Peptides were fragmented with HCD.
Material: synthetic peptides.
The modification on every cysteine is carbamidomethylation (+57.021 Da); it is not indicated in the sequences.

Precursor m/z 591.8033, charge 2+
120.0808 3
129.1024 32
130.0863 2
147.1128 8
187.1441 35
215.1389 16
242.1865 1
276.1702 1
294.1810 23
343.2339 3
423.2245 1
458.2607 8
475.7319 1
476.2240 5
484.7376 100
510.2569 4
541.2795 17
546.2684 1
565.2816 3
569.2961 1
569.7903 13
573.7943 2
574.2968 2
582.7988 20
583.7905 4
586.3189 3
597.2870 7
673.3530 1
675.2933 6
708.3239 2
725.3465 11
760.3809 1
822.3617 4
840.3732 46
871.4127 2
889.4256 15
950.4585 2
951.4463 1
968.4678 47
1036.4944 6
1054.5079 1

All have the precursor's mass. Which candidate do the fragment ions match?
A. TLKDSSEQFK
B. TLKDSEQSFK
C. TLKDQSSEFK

Option: C; peptide: TLKDQSSEFK.

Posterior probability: 0.99
Peak assignments:
y8^2	484.7376
y8	968.4678
y7	840.3732
a2	187.1441
y1-H2O	129.1024
y2	294.1810
parent-H2O^2	582.7988
y9^2	541.2795
b2	215.1389
b8	889.4256
y6	725.3465
b4	458.2607
y1	147.1128
y5	597.2870
b9	1036.4944
y8-NH3^2	476.2240
y7-H2O	822.3617
y4	510.2569
b3	343.2339
b5	586.3189
Imm-F	120.0808
b8-H2O	871.4127
y6-NH3	708.3239
y1-NH3	130.0863
y8-H2O	950.4585
y8-NH3	951.4463
y8-H2O^2	475.7319
b7	760.3809
int LK	242.1865
b5-NH3	569.2961
y2-H2O	276.1702
b6	673.3530
y3	423.2245